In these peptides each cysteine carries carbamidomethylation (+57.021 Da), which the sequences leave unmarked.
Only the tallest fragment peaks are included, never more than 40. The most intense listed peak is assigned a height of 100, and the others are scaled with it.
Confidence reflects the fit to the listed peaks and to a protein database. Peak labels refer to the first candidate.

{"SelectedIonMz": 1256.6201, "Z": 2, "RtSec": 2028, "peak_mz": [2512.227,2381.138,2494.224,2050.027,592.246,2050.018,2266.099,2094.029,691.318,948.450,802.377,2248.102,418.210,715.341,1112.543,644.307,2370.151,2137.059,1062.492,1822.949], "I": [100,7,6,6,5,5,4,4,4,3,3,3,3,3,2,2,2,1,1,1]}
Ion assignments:
2512.23 precursor
2381.14 b23
2050.03 b20
592.25 y5
2266.10 b22
691.32 y6
948.45 y9
802.38 b8
2248.10 b22-H2O
418.21 b4
715.34 b7
644.31 b6
2370.15 y22
2137.06 b21
1062.49 y10
Best match: AAFQPEASPSHLTLNSGLVESEDL, 99%
Modifications: none; Precursor error: +5.1 ppm; Explained intensity: 89%; Bond coverage: 13 of 23; Observed mass: 2511.226 Da; Residues the ladder does not order: F3-Q4, P5-E6, P9-L14, S16-L18

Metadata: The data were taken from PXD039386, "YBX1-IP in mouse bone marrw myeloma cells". Sample source (organism): Mus musculus. The sample: material: bone marrow myeloma cells; treatment: immunoprecipitation with anti-YBX1 antibody; extract: YBX1 immunoprecipitate, in-gel trypsin digest. The digestion used trypsin. The mass spectrometer used was Q Exactive HF, with CID as the fragmentation method.